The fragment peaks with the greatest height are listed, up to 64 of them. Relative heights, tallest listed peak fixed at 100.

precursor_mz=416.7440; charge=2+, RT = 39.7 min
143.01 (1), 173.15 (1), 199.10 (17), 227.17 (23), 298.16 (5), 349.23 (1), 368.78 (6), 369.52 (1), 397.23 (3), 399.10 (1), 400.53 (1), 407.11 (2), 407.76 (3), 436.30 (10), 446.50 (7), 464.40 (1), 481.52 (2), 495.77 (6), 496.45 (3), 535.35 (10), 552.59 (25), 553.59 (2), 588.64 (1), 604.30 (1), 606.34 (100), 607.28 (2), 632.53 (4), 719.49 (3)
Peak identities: 606.34 y6; 227.17 b2; 199.10 a2; 535.35 y5; 436.30 y4; 298.16 b3; 397.23 b4; 407.76 precursor-H2O²⁺; 719.49 y7; 607.28 y6+i; 349.23 y3
Peptide: LLAVSSDK [99%]
Modifications: none
Calculated monoisotopic mass: 831.4702 Da
Precursor error: +3.9 ppm
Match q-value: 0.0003
Measured neutral mass: 831.473 Da
Residues whose order the peaks leave open: S6-K8

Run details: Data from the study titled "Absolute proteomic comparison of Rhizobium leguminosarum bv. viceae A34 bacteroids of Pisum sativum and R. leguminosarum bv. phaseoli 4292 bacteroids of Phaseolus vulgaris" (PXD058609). Bacteroid proteomes of near isogenic Rhizobium leguminosarum strains were compared between pea nodules (bv. viciae A34) and common bean nodules (bv. phaseoli 4292). Absolute protein abundance was measured with a Hi3 spike-in standard, using three biological replicates each run three times. Conditions of this sample: material: root nodule bacteroids. Enzymatic digestion was performed using trypsin. Instrument: LTQ Orbitrap, CID. Low-resolution MS/MS; allow 0.5 m/z on fragment masses.